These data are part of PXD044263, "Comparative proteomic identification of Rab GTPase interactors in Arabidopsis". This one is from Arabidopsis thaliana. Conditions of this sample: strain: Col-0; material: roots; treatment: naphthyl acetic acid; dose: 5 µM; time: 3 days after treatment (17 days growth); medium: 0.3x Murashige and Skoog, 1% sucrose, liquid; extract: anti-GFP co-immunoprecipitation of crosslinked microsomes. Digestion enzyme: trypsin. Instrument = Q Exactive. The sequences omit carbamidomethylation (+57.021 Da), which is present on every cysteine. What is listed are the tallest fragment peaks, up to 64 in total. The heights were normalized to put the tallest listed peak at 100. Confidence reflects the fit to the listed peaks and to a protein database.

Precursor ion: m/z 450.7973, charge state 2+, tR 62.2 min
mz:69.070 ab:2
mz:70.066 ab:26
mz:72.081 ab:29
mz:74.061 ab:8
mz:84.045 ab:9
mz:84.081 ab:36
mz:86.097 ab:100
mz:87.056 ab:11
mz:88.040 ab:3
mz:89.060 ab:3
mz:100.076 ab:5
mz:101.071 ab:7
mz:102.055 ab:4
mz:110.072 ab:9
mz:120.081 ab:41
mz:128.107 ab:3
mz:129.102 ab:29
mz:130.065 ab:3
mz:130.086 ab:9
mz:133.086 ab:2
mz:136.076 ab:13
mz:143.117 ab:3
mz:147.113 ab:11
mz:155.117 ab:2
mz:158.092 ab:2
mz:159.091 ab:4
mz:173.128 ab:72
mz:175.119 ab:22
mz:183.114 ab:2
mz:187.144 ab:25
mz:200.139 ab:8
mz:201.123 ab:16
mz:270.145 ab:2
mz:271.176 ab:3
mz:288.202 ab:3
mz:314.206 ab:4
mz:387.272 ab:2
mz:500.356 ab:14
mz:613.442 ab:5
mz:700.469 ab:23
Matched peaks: 175.119 y1 +R, 288.202 y2 +L, 387.272 y3 +V, 500.356 y4 +L, 613.442 y5 +I, 700.469 y6 +S, 201.123 b2 +SL, 158.092 y1-NH3, 271.176 y2-NH3, 183.114 b2-H2O, 270.145 b3-H2O, 173.128 a2, 314.206 internal LSI, 72.081 V immonium, 86.097 L/I immonium
Assignment: SLSILVLR
Confidence: 0.99
Alternatives: -
PTMs: none
Monoisotopic mass: 899.5804 Da
Precursor mass error: -0.4 ppm
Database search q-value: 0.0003
Observed mass: 899.580 Da